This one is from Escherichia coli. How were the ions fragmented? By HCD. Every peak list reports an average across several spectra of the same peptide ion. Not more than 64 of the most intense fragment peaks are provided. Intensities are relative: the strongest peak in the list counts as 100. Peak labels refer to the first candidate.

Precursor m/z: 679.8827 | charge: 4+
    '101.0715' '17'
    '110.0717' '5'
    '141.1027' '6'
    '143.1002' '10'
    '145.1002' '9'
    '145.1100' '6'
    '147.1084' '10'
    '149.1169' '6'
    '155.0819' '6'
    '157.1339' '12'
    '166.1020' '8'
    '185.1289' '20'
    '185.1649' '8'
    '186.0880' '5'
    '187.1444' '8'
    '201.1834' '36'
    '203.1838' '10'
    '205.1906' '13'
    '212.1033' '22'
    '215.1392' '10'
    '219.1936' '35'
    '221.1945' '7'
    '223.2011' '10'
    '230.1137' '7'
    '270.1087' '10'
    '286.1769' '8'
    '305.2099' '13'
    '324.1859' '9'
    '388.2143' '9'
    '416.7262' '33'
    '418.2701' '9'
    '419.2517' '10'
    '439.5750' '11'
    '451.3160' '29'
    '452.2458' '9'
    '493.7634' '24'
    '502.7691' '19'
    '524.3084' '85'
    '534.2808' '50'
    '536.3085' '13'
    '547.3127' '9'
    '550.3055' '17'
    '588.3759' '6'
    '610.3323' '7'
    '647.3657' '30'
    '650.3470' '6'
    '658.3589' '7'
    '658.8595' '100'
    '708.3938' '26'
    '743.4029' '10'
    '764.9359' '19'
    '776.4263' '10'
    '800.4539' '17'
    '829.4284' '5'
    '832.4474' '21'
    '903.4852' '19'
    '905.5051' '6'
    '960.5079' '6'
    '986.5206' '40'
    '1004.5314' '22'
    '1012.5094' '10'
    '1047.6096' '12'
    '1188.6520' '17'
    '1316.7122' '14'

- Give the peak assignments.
  451.32 y1, 418.27 y4^2, 1047.61 y6, 524.31 y6^2, 388.21 y7^3, 610.33 y8^2, 1316.71 y9, 658.86 y9^2, 439.58 y9^3, 708.39 y10^2, 764.94 y11^2, 800.45 y12^2, 419.25 b1, 534.28 b2, 647.37 b3, 832.45 b5, 903.49 b6, 1004.53 b7, 1188.65 b9, 650.35 y9-17^2, 986.52 b7-18, 155.08 int. PG, 157.13 int. LA-28, 185.13 int. LA, 186.09 int. QG, 187.14 int. TL-28, 212.10 int. GAT-18, 215.14 int. TL, 230.11 int. GAT, 270.11 int. PGD, 286.18 int. ATL, 101.07 Q immonium, 305.21 whole tag

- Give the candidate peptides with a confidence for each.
  1) [iTRAQ8plex]-NDLQGATLAIVPGDPDRVEK[iTRAQ8plex] [very high, 99%]

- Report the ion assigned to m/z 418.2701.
  m/z 418.2701 is labelled y4^2, which refers to the last 4 residues (RVEK), charge 2+.

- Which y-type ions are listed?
  y1, y4, y6, y7, y8, y9, y10, y11 and y12.